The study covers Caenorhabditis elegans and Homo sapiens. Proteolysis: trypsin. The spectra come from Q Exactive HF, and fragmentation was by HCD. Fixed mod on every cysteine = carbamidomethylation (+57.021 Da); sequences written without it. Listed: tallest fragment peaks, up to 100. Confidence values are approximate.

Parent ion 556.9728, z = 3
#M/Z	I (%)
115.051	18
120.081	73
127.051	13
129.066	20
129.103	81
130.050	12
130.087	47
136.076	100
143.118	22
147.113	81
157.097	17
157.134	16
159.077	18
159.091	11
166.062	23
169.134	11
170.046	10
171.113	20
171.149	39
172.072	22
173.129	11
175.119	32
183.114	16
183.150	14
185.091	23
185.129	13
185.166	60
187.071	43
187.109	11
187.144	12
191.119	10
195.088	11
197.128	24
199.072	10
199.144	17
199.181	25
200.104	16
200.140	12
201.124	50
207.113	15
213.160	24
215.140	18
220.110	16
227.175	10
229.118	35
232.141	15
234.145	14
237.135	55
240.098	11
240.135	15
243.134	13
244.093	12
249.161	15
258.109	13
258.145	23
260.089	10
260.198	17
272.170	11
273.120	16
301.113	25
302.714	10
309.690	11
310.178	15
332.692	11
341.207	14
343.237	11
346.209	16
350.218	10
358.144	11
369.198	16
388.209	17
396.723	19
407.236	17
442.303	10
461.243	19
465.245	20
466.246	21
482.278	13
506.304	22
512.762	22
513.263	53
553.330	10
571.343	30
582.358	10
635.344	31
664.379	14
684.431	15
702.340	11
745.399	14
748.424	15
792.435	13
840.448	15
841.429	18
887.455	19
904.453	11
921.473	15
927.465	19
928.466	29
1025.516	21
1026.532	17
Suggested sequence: KVHGLEQEIEVM(+15.99)LK
Conf.: 0.99
PTMs: oxidation on M12; Elemental formula: C73H125N19O23S; Error: +2.9 ppm; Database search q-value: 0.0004; From protein: Major sperm protein (vpr-1, O44782); Neutral mass: 1667.897 Da; Stretches of unproven order: K1-E6
Fragment matches: 147.11 [y1], 260.20 [y2], 407.24 [y3], 506.30 [y4], 635.34 [y5], 748.42 [y6], 664.38 [b6], 332.69 [b6(2+)], 792.44 [b7], 396.72 [b7(2+)], 921.47 [b8], 461.24 [b8(2+)], 129.10 [y1-H2O], 130.09 [y1-NH3], 343.24 [y3-CH4SO], 442.30 [y4-CH4SO], 571.34 [y5-CH4SO], 684.43 [y6-CH4SO], 388.21 [b7-NH3(2+)], 904.45 [b8-NH3]
Likely also present: GGGEIDIPSSGDVIHGR, 3+, precursor 555.95. Ions: 115.05 [b2], 172.07 [b3], 175.12 [y1], 232.14 [y2], 301.11 [b4], 369.20 [y3], 927.47 [y9]